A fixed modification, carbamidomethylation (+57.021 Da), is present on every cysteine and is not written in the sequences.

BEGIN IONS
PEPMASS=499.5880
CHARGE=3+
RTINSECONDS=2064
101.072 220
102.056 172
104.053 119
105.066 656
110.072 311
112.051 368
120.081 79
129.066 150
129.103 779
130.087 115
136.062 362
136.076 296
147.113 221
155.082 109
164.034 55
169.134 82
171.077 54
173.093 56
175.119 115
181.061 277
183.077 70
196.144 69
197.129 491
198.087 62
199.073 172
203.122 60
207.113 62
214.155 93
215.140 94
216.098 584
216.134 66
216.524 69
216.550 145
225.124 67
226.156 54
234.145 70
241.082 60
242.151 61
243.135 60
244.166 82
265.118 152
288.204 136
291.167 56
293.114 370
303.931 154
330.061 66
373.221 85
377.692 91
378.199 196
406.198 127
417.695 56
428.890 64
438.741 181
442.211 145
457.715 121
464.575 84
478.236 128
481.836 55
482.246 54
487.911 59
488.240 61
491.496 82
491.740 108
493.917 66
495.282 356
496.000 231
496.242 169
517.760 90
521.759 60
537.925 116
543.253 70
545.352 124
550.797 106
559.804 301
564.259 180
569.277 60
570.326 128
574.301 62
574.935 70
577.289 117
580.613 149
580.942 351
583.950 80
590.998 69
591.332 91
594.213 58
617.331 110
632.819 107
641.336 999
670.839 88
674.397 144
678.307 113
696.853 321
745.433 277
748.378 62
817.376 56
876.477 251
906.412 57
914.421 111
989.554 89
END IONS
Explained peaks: y_10++ at 641.336; y_1-H2O at 129.103; b_2 at 216.098; y_8++ at 495.282; y_11-NH3++ at 696.853; y_9++ at 559.804; immonium Y at 136.076; y_6 at 745.433; y_7 at 876.477; y_1 at 147.113; immonium Q at 101.072; y_7++ at 438.741; b_2-NH3 at 199.073; immonium E at 102.056; y_5 at 674.397; internal-YEI at 406.198; y_4 at 545.352; immonium M at 104.053; y_1-NH3 at 130.087; y_10-NH3++ at 632.819; y_9-H2O++ at 550.797; y_8 at 989.554; y_6++ at 373.221; prec-NH3+++ at 493.917; b_2-H2O at 198.087
Proposed peptide: SQYEIMAEKNRK [very high]
Modifications: none; Calculated monoisotopic mass: 1495.7453 Da; Error: -2.1 ppm; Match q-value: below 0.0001; Order not fixed by the main ion series: S1-Q2, K9-R11
Further peaks fit a co-eluting peptide: QIQESEHIKVENGESGSK [z=4] - y_2 at 234.145; b_2 at 242.151; y_3 at 291.167; y_4 at 378.199; y_6 at 564.259; y_7 at 678.307; y_9 at 906.412

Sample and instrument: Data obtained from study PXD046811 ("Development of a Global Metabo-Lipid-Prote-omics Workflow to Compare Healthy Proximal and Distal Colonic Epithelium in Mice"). Source species: Mus musculus. Sample details: genotype: wild type; health: healthy. The enzyme used for digestion was trypsin. Instrument used: Q Exactive HF-X. Fragmentation used: HCD.